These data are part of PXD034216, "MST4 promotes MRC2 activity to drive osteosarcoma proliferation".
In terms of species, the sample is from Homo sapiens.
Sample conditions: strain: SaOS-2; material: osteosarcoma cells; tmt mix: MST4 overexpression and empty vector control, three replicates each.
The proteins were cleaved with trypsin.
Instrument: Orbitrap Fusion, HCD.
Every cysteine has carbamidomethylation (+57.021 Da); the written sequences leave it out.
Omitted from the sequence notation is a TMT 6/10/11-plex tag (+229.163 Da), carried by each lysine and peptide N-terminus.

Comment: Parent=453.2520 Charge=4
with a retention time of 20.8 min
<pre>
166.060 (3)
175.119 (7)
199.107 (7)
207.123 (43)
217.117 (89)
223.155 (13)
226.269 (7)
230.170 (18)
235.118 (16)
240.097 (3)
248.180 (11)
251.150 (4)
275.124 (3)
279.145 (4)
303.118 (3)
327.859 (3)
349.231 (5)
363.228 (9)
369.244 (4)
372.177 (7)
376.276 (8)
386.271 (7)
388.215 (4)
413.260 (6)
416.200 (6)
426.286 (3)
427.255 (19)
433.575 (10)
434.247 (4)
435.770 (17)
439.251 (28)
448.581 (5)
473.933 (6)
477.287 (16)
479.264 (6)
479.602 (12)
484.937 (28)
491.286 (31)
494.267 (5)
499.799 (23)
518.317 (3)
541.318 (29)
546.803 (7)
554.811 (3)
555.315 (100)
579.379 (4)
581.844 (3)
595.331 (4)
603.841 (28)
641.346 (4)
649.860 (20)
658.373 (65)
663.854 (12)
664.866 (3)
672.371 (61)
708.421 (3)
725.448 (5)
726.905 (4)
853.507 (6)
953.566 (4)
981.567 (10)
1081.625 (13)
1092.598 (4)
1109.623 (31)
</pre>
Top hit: RPLEQQQPHHIPT
How sure: 0.99
PTMs: only the fixed ones; Molecular formula: C77[13C]4H129N24[15N]O22; Calculated monoisotopic mass: 1808.9849 Da; Mass error: -3.3 ppm; Intensity explained: 61%; Bonds covered: 9 of 12; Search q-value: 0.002; Source protein: LIM and SH3 domain protein 1 (LASP1, Q14847); Protein positions: 154-166; Species: Homo sapiens; Observed mass: 1808.979 Da; Cleavage: one end was not made by the enzyme; Order taken from the database: P2-E4, P12-T13
Annotation:
<pre>
166.060 (3) (n/a)
175.119 (7) (n/a)
199.107 (7) (y2-H2O)
207.123 (43) (int(PH-CO))
217.117 (89) (y2)
223.155 (13) (int(HI-CO))
226.269 (7) (n/a)
230.170 (18) (cleaved tag)
235.118 (16) (int(PH))
240.097 (3) (n/a)
248.180 (11) (n/a)
251.150 (4) (int(HI))
275.124 (3) (int(HH))
279.145 (4) (n/a)
303.118 (3) (n/a)
327.859 (3) (n/a)
349.231 (5) (n/a)
363.228 (9) (b4++)
369.244 (4) (n/a)
372.177 (7) (int(PHH))
376.276 (8) (n/a)
386.271 (7) (b1)
388.215 (4) (n/a)
413.260 (6) (n/a)
416.200 (6) (n/a)
426.286 (3) (n/a)
427.255 (19) (b5++)
433.575 (10) (n/a)
434.247 (4) (n/a)
435.770 (17) (n/a)
439.251 (28) (n/a)
448.581 (5) (b9+++)
473.933 (6) (n/a)
477.287 (16) (n/a)
479.264 (6) (n/a)
479.602 (12) (n/a)
484.937 (28) (n/a)
491.286 (31) (b6++)
494.267 (5) (b10+++)
499.799 (23) (n/a)
518.317 (3) (n/a)
541.318 (29) (n/a)
546.803 (7) (b7-NH3++)
554.811 (3) (n/a)
555.315 (100) (b7++)
579.379 (4) (b3-NH3)
581.844 (3) (n/a)
595.331 (4) (b8-NH3++)
603.841 (28) (b8++)
641.346 (4) (n/a)
649.860 (20) (n/a)
658.373 (65) (n/a)
663.854 (12) (b9-NH3++)
664.866 (3) (n/a)
672.371 (61) (b9++)
708.421 (3) (b4-NH3)
725.448 (5) (b4)
726.905 (4) (n/a)
853.507 (6) (b5)
953.566 (4) (a6)
981.567 (10) (b6)
1081.625 (13) (a7)
1092.598 (4) (b7-NH3)
1109.623 (31) (b7)
</pre>